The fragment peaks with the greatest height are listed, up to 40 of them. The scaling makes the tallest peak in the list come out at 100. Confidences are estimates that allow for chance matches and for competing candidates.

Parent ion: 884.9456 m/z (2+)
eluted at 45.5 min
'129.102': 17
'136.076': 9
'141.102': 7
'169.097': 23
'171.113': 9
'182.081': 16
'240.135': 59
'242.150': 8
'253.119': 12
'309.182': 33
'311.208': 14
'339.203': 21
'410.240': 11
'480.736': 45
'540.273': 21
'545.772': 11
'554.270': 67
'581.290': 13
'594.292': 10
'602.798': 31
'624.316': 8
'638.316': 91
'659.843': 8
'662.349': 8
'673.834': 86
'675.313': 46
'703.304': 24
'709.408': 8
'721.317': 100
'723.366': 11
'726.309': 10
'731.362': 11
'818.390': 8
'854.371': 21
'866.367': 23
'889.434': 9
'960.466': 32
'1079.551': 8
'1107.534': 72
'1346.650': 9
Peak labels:
mz,ion
638.32,b13++
673.83,b14++
1107.53,b11
554.27,b11++
240.14,int(PAA)
480.74,b10++
960.47,b10
602.80,b12++
169.10,int(PA)
339.20,int(PAAV)
182.08,y1
253.12,y2
723.37,b15++
410.24,int(PAAVA)
731.36,b7
136.08,imm Y
171.11,int(AV)
889.43,b9
1346.65,b14
662.35,y7
242.15,int(AAV)
818.39,b8
141.10,int(PA-CO)
Likeliest peptide: NAHSIAHSAAFPAAVAAY, confident
PTMs: none; Theoretical neutral mass: 1767.8693 Da; Error: +4.2 ppm; Matched intensity: 64%; Bond coverage: 11 of 17; Observed mass: 1767.877 Da; Order not shown by the fragments: N1-H7

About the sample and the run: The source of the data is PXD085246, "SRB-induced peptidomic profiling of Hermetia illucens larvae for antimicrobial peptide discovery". The material is from Hermetia illucens. Sample details: material: whole larvae; time: fifth-instar larvae, 24 h after challenge; treatment: untreated control; extract: 8 M urea lysate, ultrafiltration filtrate (peptides). The spectra come from peptides that were not subjected to protease digestion. The mass spectrometer used was Q Exactive HF-X, with HCD as the fragmentation method.